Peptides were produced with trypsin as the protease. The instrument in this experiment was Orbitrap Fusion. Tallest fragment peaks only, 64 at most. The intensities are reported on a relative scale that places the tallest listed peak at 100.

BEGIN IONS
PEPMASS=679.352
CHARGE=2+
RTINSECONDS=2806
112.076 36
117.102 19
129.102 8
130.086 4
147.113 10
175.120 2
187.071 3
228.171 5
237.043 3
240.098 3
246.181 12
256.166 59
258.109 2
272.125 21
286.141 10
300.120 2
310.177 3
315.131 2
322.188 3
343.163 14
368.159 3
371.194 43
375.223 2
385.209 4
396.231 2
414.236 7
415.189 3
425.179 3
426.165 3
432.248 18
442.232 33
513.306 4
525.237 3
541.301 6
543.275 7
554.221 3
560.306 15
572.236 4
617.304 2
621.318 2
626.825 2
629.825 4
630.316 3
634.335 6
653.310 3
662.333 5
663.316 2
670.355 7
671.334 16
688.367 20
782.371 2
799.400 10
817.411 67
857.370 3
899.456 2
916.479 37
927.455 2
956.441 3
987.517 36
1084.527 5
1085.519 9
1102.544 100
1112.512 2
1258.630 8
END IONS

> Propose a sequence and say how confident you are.
1) VK(+27.99)DAVEQQGEVK | highly likely

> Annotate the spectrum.
y1-H2O (129.102) | y1-NH3 (130.086) | y1 (147.113) | internal-DA (187.071) | a2 (228.171) | internal-EQ-H2O (240.098) | y2 (246.181) | b2 (256.166) | internal-EQ (258.109) | internal-K(+27.99)D (272.125) | internal-DAV (286.141) | internal-QGE (315.131) | internal-K(+27.99)DA (343.163) | b3 (371.194) | y3 (375.223) | y4-H2O (414.236) | y4 (432.248) | b4 (442.232) | a5 (513.306) | b5 (541.301) | y5-NH3 (543.275) | y5 (560.306) | y11(2+) (629.825) | b6-NH3 (653.310) | prec-H2O(2+) (670.355) | y6-NH3 (671.334) | y6 (688.367) | y7-H2O (799.400) | y7 (817.411) | y8-NH3 (899.456) | y8 (916.479) | y9 (987.517) | y10-H2O (1084.527) | y10-NH3 (1085.519) | y10 (1102.544) | y11 (1258.630)

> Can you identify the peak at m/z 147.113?
The peak at m/z 147.113 belongs to y1, i.e. the last residue (K), charge 1+.

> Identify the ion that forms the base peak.
m/z 1102.544 is identified as y10, representing the last 10 residues (DAVEQQGEVK), charge 1+.